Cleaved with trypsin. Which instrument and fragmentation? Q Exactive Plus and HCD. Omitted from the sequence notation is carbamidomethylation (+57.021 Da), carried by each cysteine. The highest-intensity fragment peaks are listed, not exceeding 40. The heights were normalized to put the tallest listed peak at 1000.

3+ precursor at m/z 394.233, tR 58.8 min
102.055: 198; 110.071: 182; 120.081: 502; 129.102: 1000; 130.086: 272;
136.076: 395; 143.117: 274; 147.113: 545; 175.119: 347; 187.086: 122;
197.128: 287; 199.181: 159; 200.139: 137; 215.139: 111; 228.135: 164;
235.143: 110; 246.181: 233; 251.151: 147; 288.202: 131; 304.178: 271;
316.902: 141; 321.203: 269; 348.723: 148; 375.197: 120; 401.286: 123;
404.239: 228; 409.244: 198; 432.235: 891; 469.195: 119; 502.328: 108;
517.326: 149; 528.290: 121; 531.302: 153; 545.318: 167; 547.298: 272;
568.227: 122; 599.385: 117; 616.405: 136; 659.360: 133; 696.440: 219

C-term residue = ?
It is lysine (K).

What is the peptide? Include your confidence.
#1 RFQINIYVK - 0.99

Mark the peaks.
- 147.11: y1
- 246.18: y2
- 409.24: y3
- 304.18: b2
- 432.24: b3
- 545.32: b4
- 659.36: b5
- 129.10: y1-H2O
- 130.09: y1-NH3
- 528.29: b4-NH3
- 404.24: a3
- 517.33: a4
- 200.14: int IN-CO
- 228.14: int IN
- 120.08: immonium F
- 136.08: immonium Y

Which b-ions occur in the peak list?
b2, b3, b4 and b5.

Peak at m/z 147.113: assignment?
m/z 147.113 is identified as y1, representing the last residue (K), charge 1+.

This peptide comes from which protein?
Lysosome membrane protein 2 (SCARB2, Q14108), residues 382 to 390.

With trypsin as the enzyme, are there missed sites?
No cut occurred after R1, so the count is 1.